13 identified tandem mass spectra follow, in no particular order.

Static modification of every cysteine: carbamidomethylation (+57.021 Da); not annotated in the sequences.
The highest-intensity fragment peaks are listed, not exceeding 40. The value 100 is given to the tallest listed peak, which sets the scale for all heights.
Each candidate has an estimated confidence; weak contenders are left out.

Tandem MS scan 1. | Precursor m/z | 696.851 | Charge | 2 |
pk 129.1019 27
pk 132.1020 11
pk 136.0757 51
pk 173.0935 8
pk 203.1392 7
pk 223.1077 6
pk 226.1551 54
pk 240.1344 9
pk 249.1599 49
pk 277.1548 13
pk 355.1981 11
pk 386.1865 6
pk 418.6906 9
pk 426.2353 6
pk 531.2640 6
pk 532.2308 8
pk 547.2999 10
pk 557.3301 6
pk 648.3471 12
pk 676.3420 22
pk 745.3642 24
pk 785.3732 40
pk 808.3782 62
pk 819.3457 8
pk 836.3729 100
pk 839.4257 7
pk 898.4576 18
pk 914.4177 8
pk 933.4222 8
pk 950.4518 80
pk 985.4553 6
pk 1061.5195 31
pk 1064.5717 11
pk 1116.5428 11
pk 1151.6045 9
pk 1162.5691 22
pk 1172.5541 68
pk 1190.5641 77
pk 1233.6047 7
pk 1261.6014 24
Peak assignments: 132.1020: y1+; 136.0757: immonium Y; 203.1392: y2+; 226.1551: int PK; 249.1599: a2+; 277.1548: b2+; 355.1981: int PKE; 386.1865: int CPK; 418.6906: b6++; 426.2353: int PKEA; 531.2640: b8++; 547.2999: b4+; 557.3301: y5+; 648.3471: a5+; 676.3420: b5+; 808.3782: a6+; 819.3457: b6-NH3+; 836.3729: b6+; 933.4222: b7+; 1061.5195: b8+; 1116.5428: y9+; 1162.5691: a9+; 1172.5541: b9-H2O+; 1190.5641: b9+; 1233.6047: a10+; 1261.6014: b10+
Rank 1: YLNRECPKEAL
Conf.: near certain
Could also be: nothing close
Intensity explained: 72%
Measured neutral mass: 1391.687 Da

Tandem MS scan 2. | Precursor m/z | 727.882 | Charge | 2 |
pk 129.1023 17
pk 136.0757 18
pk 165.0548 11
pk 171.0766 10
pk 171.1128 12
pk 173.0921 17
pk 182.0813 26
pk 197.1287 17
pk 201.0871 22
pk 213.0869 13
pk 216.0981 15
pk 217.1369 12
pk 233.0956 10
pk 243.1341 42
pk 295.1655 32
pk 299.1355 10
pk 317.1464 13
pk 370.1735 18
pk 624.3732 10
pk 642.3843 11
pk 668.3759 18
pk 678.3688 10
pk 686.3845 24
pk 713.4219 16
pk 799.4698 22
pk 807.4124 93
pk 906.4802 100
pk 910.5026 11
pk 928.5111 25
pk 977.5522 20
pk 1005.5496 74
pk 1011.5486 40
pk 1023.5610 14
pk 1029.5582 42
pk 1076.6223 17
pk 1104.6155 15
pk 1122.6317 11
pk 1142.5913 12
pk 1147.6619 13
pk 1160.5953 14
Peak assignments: 136.0757: immonium Y; 182.0813: y1+; 216.0981: b3+; 295.1655: y2+; 299.1355: b4-H2O+; 317.1464: b4+; 370.1735: b5-H2O+; 668.3759: b8-H2O+; 686.3845: b8+; 799.4698: b9+; 910.5026: b10-H2O+; 928.5111: b10+; 1011.5486: b11-H2O+; 1029.5582: b11+; 1142.5913: b12-H2O+; 1160.5953: b12+
Rank 1: SGATAGKLLETMLY
Conf.: near certain
Could also be: nothing close
Intensity explained: 37%
Measured neutral mass: 1453.749 Da

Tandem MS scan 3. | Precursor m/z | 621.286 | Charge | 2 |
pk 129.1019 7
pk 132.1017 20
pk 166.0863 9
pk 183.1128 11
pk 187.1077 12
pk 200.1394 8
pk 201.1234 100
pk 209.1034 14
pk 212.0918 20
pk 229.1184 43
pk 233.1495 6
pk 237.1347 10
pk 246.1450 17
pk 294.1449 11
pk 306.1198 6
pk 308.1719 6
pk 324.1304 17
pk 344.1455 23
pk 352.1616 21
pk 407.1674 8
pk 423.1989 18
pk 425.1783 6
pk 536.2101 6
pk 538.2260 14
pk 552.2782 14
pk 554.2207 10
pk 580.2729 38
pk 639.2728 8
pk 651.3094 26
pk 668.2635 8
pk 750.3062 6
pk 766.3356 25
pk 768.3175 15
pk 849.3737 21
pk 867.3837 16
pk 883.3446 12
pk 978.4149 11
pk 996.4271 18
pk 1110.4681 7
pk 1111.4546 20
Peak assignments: 132.1017: y1+; 201.1234: a2+; 209.1034: int HA; 229.1184: b2+; 237.1347: int VH; 246.1450: y2+; 308.1719: int VHA; 324.1304: int HAD; 344.1455: b3+; 352.1616: int DVH; 423.1989: int DVHA; 425.1783: int HADT; 552.2782: a5+; 580.2729: b5+; 651.3094: b6+; 766.3356: b7+; 849.3737: b8-H2O+; 867.3837: b8+; 978.4149: b9-H2O+; 996.4271: b9+; 1110.4681: b10+
Rank 1: DLDVHADTENL
Conf.: near certain
Could also be: nothing close
Intensity explained: 71%
Measured neutral mass: 1240.557 Da

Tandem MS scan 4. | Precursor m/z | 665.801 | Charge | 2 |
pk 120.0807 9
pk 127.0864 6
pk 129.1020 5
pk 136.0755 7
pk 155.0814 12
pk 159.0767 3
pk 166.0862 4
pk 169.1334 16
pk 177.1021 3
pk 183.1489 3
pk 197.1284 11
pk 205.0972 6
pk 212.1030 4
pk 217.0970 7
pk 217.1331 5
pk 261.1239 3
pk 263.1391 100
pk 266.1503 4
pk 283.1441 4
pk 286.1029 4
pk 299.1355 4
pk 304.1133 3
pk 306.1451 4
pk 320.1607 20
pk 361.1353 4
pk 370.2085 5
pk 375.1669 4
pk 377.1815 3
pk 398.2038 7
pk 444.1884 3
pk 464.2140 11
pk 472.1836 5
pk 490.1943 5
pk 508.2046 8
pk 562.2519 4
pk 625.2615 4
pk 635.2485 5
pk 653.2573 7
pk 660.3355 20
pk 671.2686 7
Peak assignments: 120.0807: immonium F; 127.0864: int GP-CO; 136.0755: immonium Y; 155.0814: int GP; 159.0767: int GT; 166.0862: y1+; 169.1334: int PV-CO; 177.1021: a2+; 197.1284: int PV; 205.0972: b2+; 212.1030: int GGP; 261.1239: int YP; 263.1391: y2+; 286.1029: int TSD-H2O; 299.1355: int SGGP; 304.1133: int TSD; 306.1451: b3+; 320.1607: y3+; 361.1353: int GTSD; 375.1669: b4-H2O+; 377.1815: y4+; 398.2038: int PVSGG; 464.2140: y5+; 490.1943: b5-H2O+; 508.2046: b5+; 653.2573: b6-H2O+; 660.3355: y7+; 671.2686: b6+
Rank 1: FGTSDYPVSGGPF
Conf.: near certain
Could also be: nothing close
Intensity explained: 84%
Measured neutral mass: 1329.587 Da

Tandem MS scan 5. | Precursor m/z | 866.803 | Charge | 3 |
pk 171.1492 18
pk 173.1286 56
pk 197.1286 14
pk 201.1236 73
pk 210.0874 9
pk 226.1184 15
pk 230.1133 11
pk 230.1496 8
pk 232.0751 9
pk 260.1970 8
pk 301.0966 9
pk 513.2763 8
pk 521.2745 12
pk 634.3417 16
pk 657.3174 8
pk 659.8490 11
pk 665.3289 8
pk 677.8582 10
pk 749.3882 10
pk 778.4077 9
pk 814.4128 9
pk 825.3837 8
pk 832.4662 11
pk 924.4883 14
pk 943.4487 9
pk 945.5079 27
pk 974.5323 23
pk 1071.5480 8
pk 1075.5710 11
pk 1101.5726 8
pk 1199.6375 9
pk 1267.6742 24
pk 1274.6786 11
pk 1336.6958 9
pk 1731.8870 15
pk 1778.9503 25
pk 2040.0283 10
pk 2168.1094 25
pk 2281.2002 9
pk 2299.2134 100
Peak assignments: 173.1286: a2+; 197.1286: int VP; 201.1236: b2+; 226.1184: int PQ; 230.1133: int ATG; 230.1496: int TK; 260.1970: y2+; 513.2763: int QEVR; 521.2745: y4+; 749.3882: y6+; 945.5079: y8+; 1101.5726: y20++; 1199.6375: y22++; 1274.6786: y12+; 2281.2002: y21-H2O+; 2299.2134: y21+
Rank 1: SLVPQEVRDKATGGKSPVIDCTKL
Conf.: very likely
Could also be: nothing close
Intensity explained: 55%
Measured neutral mass: 2597.387 Da

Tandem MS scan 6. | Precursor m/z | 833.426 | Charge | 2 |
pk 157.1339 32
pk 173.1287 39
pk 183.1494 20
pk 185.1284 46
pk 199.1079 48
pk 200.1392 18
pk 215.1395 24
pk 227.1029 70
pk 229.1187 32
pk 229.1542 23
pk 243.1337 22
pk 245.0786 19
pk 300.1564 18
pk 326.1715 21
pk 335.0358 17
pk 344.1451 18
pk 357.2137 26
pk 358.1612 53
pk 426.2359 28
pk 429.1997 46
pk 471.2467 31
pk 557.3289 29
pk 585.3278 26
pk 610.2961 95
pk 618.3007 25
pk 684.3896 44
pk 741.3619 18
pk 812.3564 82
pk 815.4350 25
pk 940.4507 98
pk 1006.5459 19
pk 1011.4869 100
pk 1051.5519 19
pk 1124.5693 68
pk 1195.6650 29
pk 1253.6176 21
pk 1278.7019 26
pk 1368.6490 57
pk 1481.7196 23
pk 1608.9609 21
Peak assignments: 157.1339: a2+; 185.1284: b2+; 200.1392: int AK; 215.1395: int EL-CO; 229.1187: int LD; 243.1337: int EL; 245.0786: int DE; 300.1564: int ALD; 358.1612: int LDE; 429.1997: int ALDE; 471.2467: int LDEL; 610.2961: y5+; 618.3007: y11-H2O++; 741.3619: y13++; 812.3564: y7+; 940.4507: y8+; 1011.4869: y9+; 1124.5693: y10+; 1253.6176: y11+; 1368.6490: y12+; 1481.7196: y13+
Rank 1: IALDELAKSDSGRQY
Conf.: near certain
Could also be: nothing close
Intensity explained: 63%
Measured neutral mass: 1664.837 Da

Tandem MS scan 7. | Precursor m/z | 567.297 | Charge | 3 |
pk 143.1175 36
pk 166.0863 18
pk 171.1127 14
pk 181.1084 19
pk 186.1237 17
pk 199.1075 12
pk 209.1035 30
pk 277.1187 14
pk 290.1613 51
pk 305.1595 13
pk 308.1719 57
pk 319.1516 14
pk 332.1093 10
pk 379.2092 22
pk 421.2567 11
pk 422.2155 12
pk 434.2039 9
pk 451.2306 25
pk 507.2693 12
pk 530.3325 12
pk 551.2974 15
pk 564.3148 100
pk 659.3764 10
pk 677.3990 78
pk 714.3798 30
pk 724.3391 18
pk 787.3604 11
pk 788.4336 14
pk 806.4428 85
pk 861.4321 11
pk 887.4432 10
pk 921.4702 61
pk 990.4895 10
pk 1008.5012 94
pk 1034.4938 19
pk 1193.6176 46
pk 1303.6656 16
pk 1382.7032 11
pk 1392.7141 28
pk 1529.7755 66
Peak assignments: 143.1175: a2+; 166.0863: y1+; 171.1127: b2+; 181.1084: int HA-CO; 186.1237: int GK; 209.1035: int HA; 277.1187: y2-H2O+; 290.1613: b3-H2O+; 308.1719: b3+; 332.1093: int SDE; 379.2092: b4+; 434.2039: y3-NH3+; 451.2306: y3+; 507.2693: b5+; 564.3148: y4+; 677.3990: y5+; 788.4336: y6-H2O+; 806.4428: y6+; 921.4702: y7+; 990.4895: y8-H2O+; 1008.5012: y8+; 1193.6176: y10+; 1303.6656: y11-H2O+; 1392.7141: y12+; 1529.7755: y13+
Rank 1: GLHAQGKSDEILREF
Conf.: near certain
Could also be: nothing close
Intensity explained: 82%
Measured neutral mass: 1698.869 Da

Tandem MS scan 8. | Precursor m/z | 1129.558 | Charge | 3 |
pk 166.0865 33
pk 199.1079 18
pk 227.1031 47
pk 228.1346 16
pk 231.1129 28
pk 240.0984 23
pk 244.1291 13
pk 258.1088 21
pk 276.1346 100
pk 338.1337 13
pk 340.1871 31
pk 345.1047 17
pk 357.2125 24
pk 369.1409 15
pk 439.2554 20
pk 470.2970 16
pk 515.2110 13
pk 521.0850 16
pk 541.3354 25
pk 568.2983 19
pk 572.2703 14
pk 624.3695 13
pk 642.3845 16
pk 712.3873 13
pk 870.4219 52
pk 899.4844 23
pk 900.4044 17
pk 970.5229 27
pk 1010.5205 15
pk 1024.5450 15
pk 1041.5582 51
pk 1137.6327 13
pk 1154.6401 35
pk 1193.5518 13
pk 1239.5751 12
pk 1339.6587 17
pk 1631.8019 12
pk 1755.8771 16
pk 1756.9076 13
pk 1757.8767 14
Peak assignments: 166.0865: y1+; 227.1031: b2-NH3+; 228.1346: int VQ; 240.0984: int EQ-H2O; 244.1291: b2+; 258.1088: int EQ; 276.1346: y2-H2O+; 340.1871: b3-NH3+; 345.1047: int DND; 357.2125: b3+; 439.2554: int PEIV; 470.2970: b4+; 515.2110: int QEQE; 541.3354: b5+; 568.2983: int PEIVE; 624.3695: b6-H2O+; 642.3845: b6+; 899.4844: b8+; 970.5229: b9+; 1041.5582: b10+; 1154.6401: b11+; 1193.5518: y10+; 1631.8019: y14+; 1755.8771: b16+
Rank 1: KDILATEQAALSQEQEPEIVEKQADNDVQF
Conf.: very likely
Could also be: nothing close
Intensity explained: 69%
Measured neutral mass: 3385.652 Da

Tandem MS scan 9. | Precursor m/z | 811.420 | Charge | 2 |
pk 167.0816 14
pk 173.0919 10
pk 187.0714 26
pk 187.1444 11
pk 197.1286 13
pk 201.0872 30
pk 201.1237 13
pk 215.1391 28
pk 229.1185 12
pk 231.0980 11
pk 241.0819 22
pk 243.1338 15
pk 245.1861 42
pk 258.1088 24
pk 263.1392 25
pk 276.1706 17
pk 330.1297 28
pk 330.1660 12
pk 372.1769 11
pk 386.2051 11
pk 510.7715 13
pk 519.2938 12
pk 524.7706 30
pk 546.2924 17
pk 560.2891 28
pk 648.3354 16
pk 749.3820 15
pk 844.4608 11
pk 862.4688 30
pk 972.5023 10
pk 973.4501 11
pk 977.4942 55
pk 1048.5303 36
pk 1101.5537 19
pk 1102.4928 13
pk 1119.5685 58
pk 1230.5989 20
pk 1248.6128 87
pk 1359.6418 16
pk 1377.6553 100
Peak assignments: 173.0919: int AE-CO; 187.0714: int DA; 187.1444: int TL-CO; 197.1286: int TL-H2O; 201.0872: int AE; 201.1237: int LD-CO; 215.1391: int TL; 229.1185: int LD; 231.0980: int ET; 243.1338: int EI; 245.1861: y2+; 258.1088: int DAA; 276.1706: b2+; 330.1297: int AEE; 330.1660: int TLD; 372.1769: int EEI; 519.2938: b4+; 524.7706: b9++; 560.2891: b10++; 648.3354: b5+; 749.3820: b6+; 844.4608: b7-H2O+; 862.4688: b7+; 977.4942: b8+; 1048.5303: b9+; 1101.5537: b10-H2O+; 1119.5685: b10+; 1230.5989: b11-H2O+; 1248.6128: b11+; 1359.6418: b12-H2O+; 1377.6553: b12+
Rank 1: FKKDETLDAAEEIL
Conf.: near certain
Could also be: nothing close
Intensity explained: 86%
Measured neutral mass: 1620.825 Da

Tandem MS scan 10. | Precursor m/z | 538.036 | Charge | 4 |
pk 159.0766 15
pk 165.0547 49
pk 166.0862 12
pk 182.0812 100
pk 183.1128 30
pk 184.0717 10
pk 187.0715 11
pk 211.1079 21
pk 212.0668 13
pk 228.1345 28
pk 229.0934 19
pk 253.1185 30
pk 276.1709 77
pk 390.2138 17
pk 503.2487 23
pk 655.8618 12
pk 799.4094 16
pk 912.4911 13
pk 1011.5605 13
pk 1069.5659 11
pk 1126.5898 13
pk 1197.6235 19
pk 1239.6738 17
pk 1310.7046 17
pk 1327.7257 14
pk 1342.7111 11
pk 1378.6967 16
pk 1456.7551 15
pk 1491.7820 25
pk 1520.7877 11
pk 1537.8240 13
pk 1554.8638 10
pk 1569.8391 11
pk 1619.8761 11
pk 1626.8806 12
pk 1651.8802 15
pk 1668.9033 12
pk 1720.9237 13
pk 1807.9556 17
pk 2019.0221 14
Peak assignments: 182.0812: y1+; 211.1079: b2-NH3+; 228.1345: b2+; 253.1185: y2+; 1378.6967: y11+; 1491.7820: y12+; 1569.8391: b13+; 1619.8761: y13+; 1651.8802: b14-NH3+; 1668.9033: b14+; 1720.9237: y14+; 1807.9556: y15+; 2019.0221: y17-NH3+
Rank 1: LNNSTKIQEERQKVIDAY
Conf.: near certain
Could also be: nothing close
Intensity explained: 39%
Measured neutral mass: 2148.115 Da

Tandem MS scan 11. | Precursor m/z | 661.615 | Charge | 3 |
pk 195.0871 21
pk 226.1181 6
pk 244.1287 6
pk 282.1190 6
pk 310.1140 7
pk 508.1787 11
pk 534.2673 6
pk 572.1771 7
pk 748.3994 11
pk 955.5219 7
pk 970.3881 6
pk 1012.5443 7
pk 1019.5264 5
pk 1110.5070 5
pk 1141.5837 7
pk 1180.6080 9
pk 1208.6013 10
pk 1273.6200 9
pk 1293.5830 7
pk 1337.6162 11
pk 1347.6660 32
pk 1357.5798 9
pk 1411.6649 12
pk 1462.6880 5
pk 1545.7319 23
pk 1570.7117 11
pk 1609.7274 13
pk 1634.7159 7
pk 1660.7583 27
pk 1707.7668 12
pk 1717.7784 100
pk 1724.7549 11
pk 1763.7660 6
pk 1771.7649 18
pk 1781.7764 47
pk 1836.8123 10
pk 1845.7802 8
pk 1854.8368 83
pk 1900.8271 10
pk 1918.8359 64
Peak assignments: 195.0871: b2+; 226.1181: y3++; 282.1190: a3+; 310.1140: b3+; 508.1787: b5-CH4SO+; 534.2673: y4-CH4SO+; 572.1771: b5+; 748.3994: y6-CH4SO+; 1019.5264: y8-CH4SO+; 1347.6660: y11-CH4SO+; 1411.6649: y11+; 1462.6880: y12-CH4SO+; 1609.7274: y13-CH4SO+; 1724.7549: y14-CH4SO+; 1781.7764: y15-CH4SO+; 1845.7802: y15+
Rank 1: HGDM[+15.9949]DQAERDTIM[+15.9949]REF
Conf.: very likely
Could also be: nothing close
Intensity explained: 31%
Measured neutral mass: 1981.823 Da

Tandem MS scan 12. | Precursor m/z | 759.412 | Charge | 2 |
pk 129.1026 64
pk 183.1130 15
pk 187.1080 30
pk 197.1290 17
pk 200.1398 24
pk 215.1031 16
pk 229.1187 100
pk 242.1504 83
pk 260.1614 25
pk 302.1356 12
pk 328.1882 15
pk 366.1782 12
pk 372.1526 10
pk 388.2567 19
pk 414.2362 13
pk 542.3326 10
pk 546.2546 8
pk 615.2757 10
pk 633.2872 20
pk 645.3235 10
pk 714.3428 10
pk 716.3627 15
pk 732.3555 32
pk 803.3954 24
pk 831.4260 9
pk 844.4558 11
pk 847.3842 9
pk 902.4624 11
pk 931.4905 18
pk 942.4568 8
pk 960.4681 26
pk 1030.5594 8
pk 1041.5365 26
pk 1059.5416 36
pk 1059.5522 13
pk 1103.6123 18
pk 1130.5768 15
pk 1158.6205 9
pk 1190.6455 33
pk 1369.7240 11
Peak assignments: 229.1187: b2+; 242.1504: y2-H2O+; 260.1614: y2+; 302.1356: int DVS; 328.1882: b3+; 388.2567: y3+; 414.2362: int AKDV; 942.4568: b10-H2O+; 960.4681: b10+; 1041.5365: b11-H2O+; 1059.5416: b11+; 1103.6123: y11+; 1130.5768: b12+; 1190.6455: y12+
Rank 1: IDVSGSSAKDVAKQL
Conf.: near certain
Could also be: nothing close
Intensity explained: 50%
Measured neutral mass: 1516.809 Da

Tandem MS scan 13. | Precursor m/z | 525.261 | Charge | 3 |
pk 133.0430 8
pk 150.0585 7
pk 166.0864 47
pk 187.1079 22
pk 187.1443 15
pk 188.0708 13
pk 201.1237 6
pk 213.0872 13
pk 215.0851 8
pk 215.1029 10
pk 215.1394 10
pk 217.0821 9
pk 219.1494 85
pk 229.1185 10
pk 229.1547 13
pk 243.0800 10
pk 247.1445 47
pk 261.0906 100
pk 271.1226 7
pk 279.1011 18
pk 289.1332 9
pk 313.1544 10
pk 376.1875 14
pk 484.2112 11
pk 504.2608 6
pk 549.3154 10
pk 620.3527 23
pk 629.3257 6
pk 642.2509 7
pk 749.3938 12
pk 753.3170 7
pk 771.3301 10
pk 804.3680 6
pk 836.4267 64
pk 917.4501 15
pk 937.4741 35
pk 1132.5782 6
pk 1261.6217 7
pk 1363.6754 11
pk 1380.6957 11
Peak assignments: 133.0430: a1+; 166.0864: y1+; 271.1226: b2-H2O+; 289.1332: b2+; 313.1544: y2+; 504.2608: b4+; 804.3680: b7+; 917.4501: b8+; 1132.5782: b10+; 1261.6217: b11+
Rank 1: CKSKNADLKSEFF
Conf.: near certain
Could also be: nothing close
Intensity explained: 16%
Measured neutral mass: 1572.761 Da

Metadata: The sample derives from Caenorhabditis elegans. The peptides come from proteins digested with chymotrypsin.